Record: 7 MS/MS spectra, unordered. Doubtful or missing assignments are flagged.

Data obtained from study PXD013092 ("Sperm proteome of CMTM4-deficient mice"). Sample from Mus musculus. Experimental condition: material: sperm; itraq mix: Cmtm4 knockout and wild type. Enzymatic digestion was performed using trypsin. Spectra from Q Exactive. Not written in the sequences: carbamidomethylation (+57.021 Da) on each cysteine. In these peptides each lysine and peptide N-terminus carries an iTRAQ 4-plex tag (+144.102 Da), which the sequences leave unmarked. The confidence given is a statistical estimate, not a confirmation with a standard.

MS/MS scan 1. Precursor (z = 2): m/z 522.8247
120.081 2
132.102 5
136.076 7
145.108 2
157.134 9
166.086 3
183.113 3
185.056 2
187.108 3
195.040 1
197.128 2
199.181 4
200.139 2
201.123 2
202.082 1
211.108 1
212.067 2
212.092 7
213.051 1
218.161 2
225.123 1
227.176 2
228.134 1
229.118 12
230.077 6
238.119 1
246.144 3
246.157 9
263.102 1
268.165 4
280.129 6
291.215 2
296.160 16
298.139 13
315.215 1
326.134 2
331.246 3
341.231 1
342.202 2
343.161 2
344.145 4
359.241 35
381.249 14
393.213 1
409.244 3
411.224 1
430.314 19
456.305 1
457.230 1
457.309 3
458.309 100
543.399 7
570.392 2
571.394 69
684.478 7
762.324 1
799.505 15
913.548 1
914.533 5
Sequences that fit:
- TLVLLDNL	high, 99%
Modifications: only the fixed ones
Elemental formula: C45[13C]3H85N10[15N]O14
Theoretical neutral mass: 1043.6348 Da
Intensity explained: 71%
Species: Mus musculus
Order not fixed by the main ion series: none
Fragment ions:
120.081 2 ?
132.102 5 y1
136.076 7 ?
145.108 2 whole tag
157.134 9 ?
166.086 3 ?
183.113 3 ?
185.056 2 ?
187.108 3 ?
195.040 1 ?
197.128 2 ?
199.181 4 int(LL-CO)
200.139 2 ?
201.123 2 ?
202.082 1 int(DN-CO)
211.108 1 ?
212.067 2 ?
212.092 7 ?
213.051 1 ?
218.161 2 a1
225.123 1 ?
227.176 2 int(LL)
228.134 1 y2-H2O
229.118 12 y2-NH3
230.077 6 int(DN)
238.119 1 ?
246.144 3 y2
246.157 9 b1
263.102 1 ?
268.165 4 ?
280.129 6 ?
291.215 2 ?
296.160 16 ?
298.139 13 ?
315.215 1 ?
326.134 2 ?
331.246 3 a2
341.231 1 b2-H2O
342.202 2 int(LLD)
343.161 2 y3-H2O
344.145 4 y3-NH3
359.241 35 b2
381.249 14 ?
393.213 1 ?
409.244 3 ?
411.224 1 ?
430.314 19 a3
456.305 1 ?
457.230 1 y4-NH3
457.309 3 ?
458.309 100 b3
543.399 7 a4
570.392 2 ?
571.394 69 b4
684.478 7 b5
762.324 1 ?
799.505 15 b6
913.548 1 b7
914.533 5 ?

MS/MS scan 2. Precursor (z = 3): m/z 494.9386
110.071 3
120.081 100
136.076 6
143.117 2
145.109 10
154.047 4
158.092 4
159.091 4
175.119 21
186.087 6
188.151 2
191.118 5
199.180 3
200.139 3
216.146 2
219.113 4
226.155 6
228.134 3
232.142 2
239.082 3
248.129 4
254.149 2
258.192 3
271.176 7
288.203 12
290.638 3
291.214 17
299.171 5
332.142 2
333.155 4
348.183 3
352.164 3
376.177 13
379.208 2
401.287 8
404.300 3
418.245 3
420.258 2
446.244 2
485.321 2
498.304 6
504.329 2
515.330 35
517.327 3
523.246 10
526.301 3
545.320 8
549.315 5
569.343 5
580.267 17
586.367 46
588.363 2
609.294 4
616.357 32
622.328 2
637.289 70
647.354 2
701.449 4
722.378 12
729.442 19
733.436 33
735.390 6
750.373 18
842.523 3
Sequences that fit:
- ACFGGLFANLIR	high, 99%
Modifications: only the fixed ones
Elemental formula: C65[13C]3H107N18[15N]O16S
Theoretical neutral mass: 1481.7935 Da
Intensity explained: 73%
Species: Mus musculus
Order not fixed by the main ion series: none
Fragment ions:
110.071 3 ?
120.081 100 imm. F
136.076 6 ?
143.117 2 ?
145.109 10 whole tag
154.047 4 ?
158.092 4 y1-NH3
159.091 4 ?
175.119 21 y1
186.087 6 int(AN)
188.151 2 a1
191.118 5 int(FA-CO)
199.180 3 ?
200.139 3 int(NL-CO)
216.146 2 b1
219.113 4 int(FA)
226.155 6 ?
228.134 3 int(NL)
232.142 2 ?
239.082 3 ?
248.129 4 ?
254.149 2 ?
258.192 3 ?
271.176 7 y2-NH3
288.203 12 y2
290.638 3 ?
291.214 17 ?
299.171 5 int(ANL)
332.142 2 ?
333.155 4 int(FAN)
348.183 3 a2
352.164 3 ?
376.177 13 b2
379.208 2 ?
401.287 8 y3
404.300 3 ?
418.245 3 ?
420.258 2 ?
446.244 2 ?
485.321 2 ?
498.304 6 y4-NH3
504.329 2 ?
515.330 35 y4
517.327 3 ?
523.246 10 b3
526.301 3 ?
545.320 8 ?
549.315 5 ?
569.343 5 y5-NH3
580.267 17 b4
586.367 46 y5
588.363 2 ?
609.294 4 a5
616.357 32 ?
622.328 2 ?
637.289 70 b5
647.354 2 ?
701.449 4 ?
722.378 12 a6
729.442 19 ?
733.436 33 y6
735.390 6 ?
750.373 18 b6
842.523 3 ?

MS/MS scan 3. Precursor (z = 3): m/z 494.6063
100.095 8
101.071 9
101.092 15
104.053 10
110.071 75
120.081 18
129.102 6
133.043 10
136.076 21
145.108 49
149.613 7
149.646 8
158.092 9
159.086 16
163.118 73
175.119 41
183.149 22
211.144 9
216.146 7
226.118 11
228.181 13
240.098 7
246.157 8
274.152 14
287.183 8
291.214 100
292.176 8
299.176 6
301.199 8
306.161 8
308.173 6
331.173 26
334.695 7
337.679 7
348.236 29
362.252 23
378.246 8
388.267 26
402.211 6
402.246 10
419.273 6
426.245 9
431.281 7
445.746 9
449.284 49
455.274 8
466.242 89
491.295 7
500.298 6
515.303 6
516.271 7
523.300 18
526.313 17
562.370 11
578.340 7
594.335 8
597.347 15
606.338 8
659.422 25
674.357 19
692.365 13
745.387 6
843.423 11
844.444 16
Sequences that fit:
- AAPAAAAAM(ox)APPGPR isolated at M+2	fairly high, 90%
Modifications: oxidation on M9
Elemental formula: C61[13C]3H106N19[15N]O18S
Theoretical neutral mass: 1478.7786 Da
Intensity explained: 18%
Species: Mus musculus
Order not fixed by the main ion series: P3-A4, A7-M9, P12-P14
Fragment ions:
100.095 8 ?
101.071 9 ?
101.092 15 ?
104.053 10 imm. M
110.071 75 ?
120.081 18 ?
129.102 6 ?
133.043 10 ?
136.076 21 ?
145.108 49 whole tag
149.613 7 ?
149.646 8 ?
158.092 9 y1-NH3
159.086 16 ?
163.118 73 ?
175.119 41 y1
183.149 22 ?
211.144 9 ?
216.146 7 b1
226.118 11 ?
228.181 13 ?
240.098 7 ?
246.157 8 ?
274.152 14 ?
287.183 8 b2
291.214 100 ?
292.176 8 ?
299.176 6 ?
301.199 8 ?
306.161 8 ?
308.173 6 ?
331.173 26 ?
334.695 7 ?
337.679 7 ?
348.236 29 ?
362.252 23 ?
378.246 8 ?
388.267 26 ?
402.211 6 ?
402.246 10 ?
419.273 6 ?
426.245 9 y4
431.281 7 ?
445.746 9 ?
449.284 49 ?
455.274 8 b4
466.242 89 ?
491.295 7 ?
500.298 6 ?
515.303 6 ?
516.271 7 ?
523.300 18 y5
526.313 17 b5
562.370 11 ?
578.340 7 ?
594.335 8 y6
597.347 15 b6
606.338 8 ?
659.422 25 ?
674.357 19 ?
692.365 13 ?
745.387 6 ?
843.423 11 ?
844.444 16 ?

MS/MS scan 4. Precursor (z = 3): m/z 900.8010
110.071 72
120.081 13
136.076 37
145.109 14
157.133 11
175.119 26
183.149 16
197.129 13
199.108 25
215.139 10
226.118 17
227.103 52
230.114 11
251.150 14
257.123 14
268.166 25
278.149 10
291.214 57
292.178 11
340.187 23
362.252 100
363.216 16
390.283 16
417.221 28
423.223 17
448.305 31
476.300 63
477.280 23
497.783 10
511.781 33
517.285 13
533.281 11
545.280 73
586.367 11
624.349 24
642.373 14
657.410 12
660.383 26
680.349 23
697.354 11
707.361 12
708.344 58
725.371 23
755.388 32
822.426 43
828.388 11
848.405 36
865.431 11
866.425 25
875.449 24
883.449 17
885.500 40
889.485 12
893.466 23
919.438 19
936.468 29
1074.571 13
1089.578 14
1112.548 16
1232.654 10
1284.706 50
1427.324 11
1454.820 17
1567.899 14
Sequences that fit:
- GSQQ(deam)YRALTVPELTQQMFDAK	medium, 65%
- GSQQYRALTVPELTQQMFDAK isolated at M+1	very low, 15%
Fragment ions, assuming the first:
110.071 72 ?
120.081 13 imm. F
136.076 37 imm. Y
145.109 14 whole tag
157.133 11 ?
175.119 26 ?
183.149 16 ?
197.129 13 ?
199.108 25 ?
215.139 10 ?
226.118 17 ?
227.103 52 ?
230.114 11 ?
251.150 14 ?
257.123 14 ?
268.166 25 ?
278.149 10 ?
291.214 57 y1
292.178 11 ?
340.187 23 int(PEL)
362.252 100 y2
363.216 16 ?
390.283 16 ?
417.221 28 b3
423.223 17 ?
448.305 31 ?
476.300 63 ?
477.280 23 y3
497.783 10 ?
511.781 33 ?
517.285 13 ?
533.281 11 ?
545.280 73 ?
586.367 11 ?
624.349 24 y4
642.373 14 ?
657.410 12 ?
660.383 26 ?
680.349 23 ?
697.354 11 int(PELTQQ)
707.361 12 ?
708.344 58 ?
725.371 23 ?
755.388 32 y5
822.426 43 ?
828.388 11 ?
848.405 36 b6-NH3
865.431 11 b6
866.425 25 y6-NH3
875.449 24 ?
883.449 17 y6
885.500 40 ?
889.485 12 ?
893.466 23 ?
919.438 19 b7-NH3
936.468 29 b7
1074.571 13 ?
1089.578 14 ?
1112.548 16 y8
1232.654 10 ?
1284.706 50 ?
1427.324 11 ?
1454.820 17 ?
1567.899 14 ?

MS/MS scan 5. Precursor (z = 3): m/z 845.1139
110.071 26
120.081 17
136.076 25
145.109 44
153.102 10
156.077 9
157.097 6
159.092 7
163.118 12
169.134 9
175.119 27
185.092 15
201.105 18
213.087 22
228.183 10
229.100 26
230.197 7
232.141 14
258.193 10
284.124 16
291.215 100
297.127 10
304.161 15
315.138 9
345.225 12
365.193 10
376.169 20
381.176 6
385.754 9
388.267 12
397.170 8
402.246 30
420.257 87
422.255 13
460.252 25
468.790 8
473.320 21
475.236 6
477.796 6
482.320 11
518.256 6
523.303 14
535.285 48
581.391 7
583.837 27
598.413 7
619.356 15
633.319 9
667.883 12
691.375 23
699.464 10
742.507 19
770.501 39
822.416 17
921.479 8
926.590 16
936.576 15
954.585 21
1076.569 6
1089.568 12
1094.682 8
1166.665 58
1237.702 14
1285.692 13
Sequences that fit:
- RVVVTAPSPDAPMFVMGVN(deam)EK	high, 99%
Modifications: deamidation on N19
Elemental formula: C107[13C]6H185N27[15N]2O32S2
Theoretical neutral mass: 2532.3324 Da
Intensity explained: 70%
Species: Mus musculus
Order not fixed by the main ion series: R1-V4, P7-S8, P9-D10, M13-F14, G17-V18
Fragment ions:
110.071 26 ?
120.081 17 imm. F
136.076 25 ?
145.109 44 whole tag
153.102 10 ?
156.077 9 ?
157.097 6 int(GV)
159.092 7 ?
163.118 12 ?
169.134 9 ?
175.119 27 ?
185.092 15 int(PS)
201.105 18 int(PM-CO)
213.087 22 int(PD)
228.183 10 ?
229.100 26 int(PM)
230.197 7 ?
232.141 14 ?
258.193 10 ?
284.124 16 int(PDA)
291.215 100 y1
297.127 10 ?
304.161 15 ?
315.138 9 ?
345.225 12 ?
365.193 10 ?
376.169 20 int(PMF)
381.176 6 int(PDAP)
385.754 9 b6 2+
388.267 12 ?
397.170 8 int(PSPD)
402.246 30 y2-H2O
420.257 87 y2
422.255 13 ?
460.252 25 ?
468.790 8 b8-H2O 2+
473.320 21 ?
475.236 6 int(PMFV)
477.796 6 b8 2+
482.320 11 b3-NH3
518.256 6 y3-NH3
523.303 14 ?
535.285 48 y3
581.391 7 b4-NH3
583.837 27 b10 2+
598.413 7 b4
619.356 15 b11 2+
633.319 9 ?
667.883 12 b12 2+
691.375 23 y5
699.464 10 b5
742.507 19 a6
770.501 39 b6
822.416 17 y6
921.479 8 y7
926.590 16 a8
936.576 15 b8-H2O
954.585 21 b8
1076.569 6 ?
1089.568 12 ?
1094.682 8 ?
1166.665 58 b10
1237.702 14 b11
1285.692 13 ?

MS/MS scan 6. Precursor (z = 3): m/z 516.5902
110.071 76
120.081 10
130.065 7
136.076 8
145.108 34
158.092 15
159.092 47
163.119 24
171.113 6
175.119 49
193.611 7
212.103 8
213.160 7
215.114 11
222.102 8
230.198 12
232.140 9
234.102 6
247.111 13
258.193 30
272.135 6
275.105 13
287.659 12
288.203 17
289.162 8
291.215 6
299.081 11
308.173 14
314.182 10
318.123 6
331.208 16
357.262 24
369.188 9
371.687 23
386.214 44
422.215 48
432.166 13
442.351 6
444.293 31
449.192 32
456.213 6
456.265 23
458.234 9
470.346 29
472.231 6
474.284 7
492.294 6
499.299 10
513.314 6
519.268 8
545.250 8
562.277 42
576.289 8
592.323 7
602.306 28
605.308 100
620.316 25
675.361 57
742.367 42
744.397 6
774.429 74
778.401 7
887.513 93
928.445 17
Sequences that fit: no confident match

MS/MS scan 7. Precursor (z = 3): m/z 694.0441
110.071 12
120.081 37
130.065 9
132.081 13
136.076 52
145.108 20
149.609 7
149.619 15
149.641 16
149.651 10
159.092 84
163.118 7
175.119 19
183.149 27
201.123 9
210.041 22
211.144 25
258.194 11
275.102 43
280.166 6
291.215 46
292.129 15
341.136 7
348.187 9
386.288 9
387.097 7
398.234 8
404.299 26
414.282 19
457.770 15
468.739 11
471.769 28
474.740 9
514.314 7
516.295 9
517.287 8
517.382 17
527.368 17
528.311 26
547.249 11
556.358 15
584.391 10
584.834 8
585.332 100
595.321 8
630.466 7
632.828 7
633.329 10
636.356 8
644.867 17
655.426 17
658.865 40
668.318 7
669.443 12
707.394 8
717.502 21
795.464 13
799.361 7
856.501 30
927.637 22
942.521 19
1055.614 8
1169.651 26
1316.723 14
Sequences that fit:
- KYSQFINFPIYVWS	high, 99%
Modifications: only the fixed ones
Elemental formula: C98[13C]6H146N20[15N]2O23
Theoretical neutral mass: 2079.1073 Da
Intensity explained: 46%
Species: Mus musculus
Order not fixed by the main ion series: K1-Q4, I10-V12, W13-S14
Fragment ions:
110.071 12 ?
120.081 37 imm. F
130.065 9 ?
132.081 13 ?
136.076 52 imm. Y
145.108 20 whole tag
149.609 7 ?
149.619 15 ?
149.641 16 ?
149.651 10 ?
159.092 84 imm. W
163.118 7 ?
175.119 19 ?
183.149 27 int(PI-CO)
201.123 9 ?
210.041 22 ?
211.144 25 int(PI)
258.194 11 ?
275.102 43 ?
280.166 6 ?
291.215 46 ?
292.129 15 y2
341.136 7 ?
348.187 9 ?
386.288 9 ?
387.097 7 ?
398.234 8 b4 2+
404.299 26 ?
414.282 19 ?
457.770 15 ?
468.739 11 ?
471.769 28 b5 2+
474.740 9 ?
514.314 7 ?
516.295 9 ?
517.287 8 ?
517.382 17 ?
527.368 17 ?
528.311 26 b6 2+
547.249 11 ?
556.358 15 ?
584.391 10 ?
584.834 8 ?
585.332 100 b7 2+
595.321 8 ?
630.466 7 ?
632.828 7 ?
633.329 10 ?
636.356 8 ?
644.867 17 ?
655.426 17 ?
658.865 40 b8 2+
668.318 7 ?
669.443 12 ?
707.394 8 b9 2+
717.502 21 ?
795.464 13 b4
799.361 7 ?
856.501 30 ?
927.637 22 ?
942.521 19 b5
1055.614 8 b6
1169.651 26 b7
1316.723 14 b8